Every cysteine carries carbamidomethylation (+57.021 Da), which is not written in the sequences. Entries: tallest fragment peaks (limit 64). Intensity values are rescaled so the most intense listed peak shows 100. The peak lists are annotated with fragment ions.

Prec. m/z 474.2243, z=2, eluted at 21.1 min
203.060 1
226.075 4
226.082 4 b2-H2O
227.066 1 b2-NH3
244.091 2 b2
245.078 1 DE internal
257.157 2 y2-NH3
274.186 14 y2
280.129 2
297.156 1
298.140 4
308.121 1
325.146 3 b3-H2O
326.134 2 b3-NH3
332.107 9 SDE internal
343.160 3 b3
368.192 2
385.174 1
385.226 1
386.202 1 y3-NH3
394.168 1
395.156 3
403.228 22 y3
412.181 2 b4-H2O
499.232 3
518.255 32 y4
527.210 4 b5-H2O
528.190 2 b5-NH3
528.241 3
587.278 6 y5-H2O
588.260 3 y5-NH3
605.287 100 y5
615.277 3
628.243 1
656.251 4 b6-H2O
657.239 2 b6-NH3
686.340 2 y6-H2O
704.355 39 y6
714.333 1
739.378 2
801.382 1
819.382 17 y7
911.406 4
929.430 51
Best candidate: QDVSDEVR [almost certain]
Elemental formula: C37H62N12O17 | Calculated mass: 946.4356 Da | Bond coverage: 6 of 7 | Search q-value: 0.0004 | Taxon: Caulobacter vibrioides | Peptide ends: one end was not made by the enzyme | Residues whose order the peaks leave open: V7-R8

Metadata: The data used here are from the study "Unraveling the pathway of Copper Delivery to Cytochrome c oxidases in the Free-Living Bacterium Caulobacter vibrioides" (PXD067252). Sampled organism(s): Caulobacter vibrioides NA1000. Sample details: strain: NA1000; material: whole cells. For digestion, trypsin was used. MS/MS acquired on timsTOF Pro.